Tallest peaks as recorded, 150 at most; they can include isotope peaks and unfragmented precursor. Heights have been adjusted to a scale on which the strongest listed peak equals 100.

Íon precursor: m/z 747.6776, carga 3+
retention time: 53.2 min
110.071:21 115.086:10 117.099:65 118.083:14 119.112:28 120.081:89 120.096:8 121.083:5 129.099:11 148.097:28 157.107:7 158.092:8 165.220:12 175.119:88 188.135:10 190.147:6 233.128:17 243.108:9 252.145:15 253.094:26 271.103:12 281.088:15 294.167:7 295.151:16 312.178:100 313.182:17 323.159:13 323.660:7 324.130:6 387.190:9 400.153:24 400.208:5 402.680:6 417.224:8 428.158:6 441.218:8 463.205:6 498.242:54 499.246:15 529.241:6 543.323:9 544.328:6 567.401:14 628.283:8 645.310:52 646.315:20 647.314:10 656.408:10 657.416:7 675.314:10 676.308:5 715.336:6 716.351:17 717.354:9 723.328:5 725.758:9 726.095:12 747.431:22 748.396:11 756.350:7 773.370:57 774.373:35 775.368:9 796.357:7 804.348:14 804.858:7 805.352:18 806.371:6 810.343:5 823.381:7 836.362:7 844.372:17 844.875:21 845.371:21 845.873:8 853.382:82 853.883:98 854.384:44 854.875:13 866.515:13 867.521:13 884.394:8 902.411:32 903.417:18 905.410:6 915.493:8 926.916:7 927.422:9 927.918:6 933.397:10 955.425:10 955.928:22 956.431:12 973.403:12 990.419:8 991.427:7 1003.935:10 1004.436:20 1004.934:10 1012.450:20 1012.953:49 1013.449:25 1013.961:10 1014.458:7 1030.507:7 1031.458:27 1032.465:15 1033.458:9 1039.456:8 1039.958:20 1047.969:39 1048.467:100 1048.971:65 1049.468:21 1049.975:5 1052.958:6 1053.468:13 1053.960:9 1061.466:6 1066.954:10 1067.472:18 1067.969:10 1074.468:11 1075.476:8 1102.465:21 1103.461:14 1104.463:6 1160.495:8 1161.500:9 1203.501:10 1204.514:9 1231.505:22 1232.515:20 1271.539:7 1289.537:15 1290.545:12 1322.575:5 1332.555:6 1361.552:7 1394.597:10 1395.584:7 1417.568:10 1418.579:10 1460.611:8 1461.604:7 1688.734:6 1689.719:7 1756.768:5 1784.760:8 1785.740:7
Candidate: [Dimethyl:2H(4)]-NANGFPYREEEEGAFGEHR 0.90
Chemical formula: C97H133[2H]4N29O33; Calculated monoisotopic mass: 2240.0185 Da; Share of listed intensity explained: 57%; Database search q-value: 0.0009; Taxon: Mus musculus; Order not fixed by the main ion series: P6-Y7
Fragment assignments: immonium H 110.071 | a1 119.112 | immonium F 120.081 | immonium F 13C 121.083 | y1-H2O 157.107 | y1-NH3 158.092 | y1 175.119 | a2 190.147 | internal ANG 243.108 | y2-H2O 294.167 | y2-NH3 295.151 | y2 312.178 | y2 13C 313.182 | y5++ 323.159 | y5++ 13C 323.660 | internal GEH 324.130 | y7++ 387.190 | internal PYR 417.224 | y3 441.218 | y4 498.242 | y4 13C 499.246 | y5-NH3 628.283 | y5 645.310 | y5 13C 646.315 | y5 13C2 647.314 | internal PYREE 675.314 | y6 716.351 | y6 13C 717.354 | y12++ 723.328 | y7-NH3 756.350 | y7 773.370 | y7 13C 774.373 | internal PYREEE 804.348 | y14-H2O++ 844.372 | y14-NH3++ 844.875 | y14-NH3++ 13C 845.371 | y14-NH3++ 13C2 845.873 | y14++ 853.382 | y14++ 13C 853.883 | y14++ 13C2 854.384 | y8-H2O 884.394 | y8 902.411 | y8 13C 903.417 | y15++ 926.916 | y15++ 13C 927.422 | y15++ 13C2 927.918 | y16++ 955.425 | y16++ 13C 955.928 | y16++ 13C2 956.431 | y17-NH3++ 1003.935 | y17-NH3++ 13C 1004.436 | y17-NH3++ 13C2 1004.934 | y17++ 1012.450 | y17++ 13C 1012.953 | y17++ 13C2 1013.449 | y9 1031.458 | y9 13C 1032.465 | y18-NH3++ 1039.456 | y18++ 1047.969 | y10 1160.495 | y10 13C 1161.500 | y11-H2O 1271.539 | y11 1289.537 | y11 13C 1290.545 | y14-NH3 1688.734

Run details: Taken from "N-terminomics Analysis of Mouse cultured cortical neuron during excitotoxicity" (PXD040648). Species sampled: Mus musculus. Conditions of this sample: strain: C57BL/6; material: primary cortical neurons (embryonic, 7 days in vitro); medium: neurobasal medium with B27; extract: N-terminal peptide enrichment (TAILS); fraction: fraction 2. The proteins underwent trypsin digestion. Fragment spectra were generated by HCD and measured on LTQ Orbitrap.